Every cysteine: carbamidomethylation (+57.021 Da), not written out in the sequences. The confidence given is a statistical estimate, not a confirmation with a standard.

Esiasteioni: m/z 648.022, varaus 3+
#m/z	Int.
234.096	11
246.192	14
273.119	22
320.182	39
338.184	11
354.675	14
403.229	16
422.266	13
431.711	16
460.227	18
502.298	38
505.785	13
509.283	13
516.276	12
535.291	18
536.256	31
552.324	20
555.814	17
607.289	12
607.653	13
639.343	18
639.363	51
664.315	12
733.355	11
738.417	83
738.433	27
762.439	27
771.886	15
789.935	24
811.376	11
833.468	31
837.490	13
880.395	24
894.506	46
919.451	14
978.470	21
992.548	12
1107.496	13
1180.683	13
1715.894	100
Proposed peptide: IIHGNQVATNGVVHVIDR, 99%
Modified residues: none | Elemental formula: C84H140N28O25 | Measured neutral mass: 1941.044 Da | Stretches of unproven order: G4-N5, Q6-V7, T9-N10, I16-R18
Fragment annotation:
* 403.229 = y3
* 502.298 = y4
* 639.363 = y5
* 320.182 = y5^2
* 738.433 = y6
* 837.490 = y7
* 894.506 = y8
* 789.935 = y15^2
* 1715.894 = y16
* 535.291 = b5
* 762.439 = b7
* 833.468 = b8
* 273.119 = y2-NH3
* 516.276 = b10-NH3^2

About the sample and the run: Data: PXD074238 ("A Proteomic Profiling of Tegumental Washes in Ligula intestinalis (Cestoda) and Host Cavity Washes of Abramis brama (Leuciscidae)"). The sample: extract: PBS wash with protease inhibitors. Protease for the digest: trypsin. The instrument used was timsTOF Pro.